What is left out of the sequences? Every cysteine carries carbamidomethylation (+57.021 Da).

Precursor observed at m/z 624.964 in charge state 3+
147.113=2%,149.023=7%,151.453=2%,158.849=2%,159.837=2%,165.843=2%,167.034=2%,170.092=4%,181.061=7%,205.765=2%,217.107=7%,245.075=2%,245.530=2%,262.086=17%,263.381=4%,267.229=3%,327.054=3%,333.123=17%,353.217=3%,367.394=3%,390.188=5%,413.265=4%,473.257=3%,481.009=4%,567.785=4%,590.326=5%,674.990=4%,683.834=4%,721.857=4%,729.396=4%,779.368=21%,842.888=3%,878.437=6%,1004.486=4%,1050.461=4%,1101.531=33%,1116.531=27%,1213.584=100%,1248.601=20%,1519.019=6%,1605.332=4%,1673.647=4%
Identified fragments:
mz,ion
147.113,y1
262.086,b2
333.123,b3
1116.531,y10
1213.584,y11
Match: NM[Oxidation]AVLDPPDADHLYSAK 90%
Modifications: oxidation on M2 | Chemical formula: C81H125N21O28S | Calculated mass: 1871.8724 Da | Backbone bonds with an ion: 5 of 16 | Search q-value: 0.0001 | Taxon: Mus musculus | Order not fixed by the main ion series: N1-M2, V4-D6, P8-A16

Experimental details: Sample organism: Mus musculus. Sample conditions: material: RNA pull-down eluate from differentiated neuronal cell lysate; extract: desthiobiotinylated RNA affinity purification. The protease here was trypsin. The instrument used was Q Exactive HF. Note that fragments of known charge are reported as if singly charged.